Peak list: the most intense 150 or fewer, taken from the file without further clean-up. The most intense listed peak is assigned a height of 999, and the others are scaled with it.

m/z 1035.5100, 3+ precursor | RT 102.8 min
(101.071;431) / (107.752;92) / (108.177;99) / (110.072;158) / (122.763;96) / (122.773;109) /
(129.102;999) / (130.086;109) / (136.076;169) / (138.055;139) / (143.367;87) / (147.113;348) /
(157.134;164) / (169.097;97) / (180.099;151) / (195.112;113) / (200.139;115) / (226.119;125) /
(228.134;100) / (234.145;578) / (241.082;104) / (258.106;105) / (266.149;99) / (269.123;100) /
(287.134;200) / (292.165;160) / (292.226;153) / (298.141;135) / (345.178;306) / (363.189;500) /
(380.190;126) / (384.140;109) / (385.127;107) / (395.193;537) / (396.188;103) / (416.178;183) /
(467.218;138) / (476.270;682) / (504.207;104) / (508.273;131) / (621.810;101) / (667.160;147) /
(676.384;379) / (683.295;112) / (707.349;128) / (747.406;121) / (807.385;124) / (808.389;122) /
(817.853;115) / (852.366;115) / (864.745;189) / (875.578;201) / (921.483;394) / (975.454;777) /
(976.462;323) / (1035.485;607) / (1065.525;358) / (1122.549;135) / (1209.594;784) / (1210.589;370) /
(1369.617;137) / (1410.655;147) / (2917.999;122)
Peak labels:
| m/z | ion |
|---|---|
| 101.071 | Q immonium |
| 129.102 | y1-H2O |
| 130.086 | y1-NH3 |
| 136.076 | Y immonium |
| 147.113 | y1 |
| 169.097 | internal PA |
| 195.112 | internal PP |
| 234.145 | y2 |
| 258.106 | internal QE |
| 266.149 | internal PPA |
| 269.123 | b3-H2O |
| 287.134 | b3 |
| 292.165 | internal YK |
| 298.141 | internal PAE |
| 345.178 | y3-H2O |
| 363.189 | y3 |
| 380.190 | internal NPPA |
| 395.193 | internal PPAE |
| 416.178 | b4 |
| 476.270 | y4 |
| 508.273 | internal PPAEI |
| 676.384 | y6 |
| 707.349 | b6 |
| 921.483 | y9 |
| 975.454 | b9 |
| 976.462 | b9+i |
| 1065.525 | y21^2 |
| 1122.549 | y11 |
| 1209.594 | y12 |
| 1210.589 | y12+i |
| 1369.617 | b13 |
Proposed sequence: TGQEYKPGNPPAEIGQN(+0.98)ISSNSSASILESK, tentative, 45%; else TGQEYKPGNPPAEIGQ(+0.98)NISSNSSASILESK, speculative, 30%; else TGQEYKPGNPPAEIGQNISSNSSASILESK at M+1, speculative, 20%
Protein's organism: Homo sapiens
Precursor neutral mass: 3103.508 Da

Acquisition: Organism of origin: Homo sapiens. Recorded for this sample: material: peripheral blood mononuclear cells; treatment: untreated control; extract: nuclear proteins; method: Q Exactive LC-MS/MS. Cleaved with trypsin. The spectra were recorded with HCD fragmentation.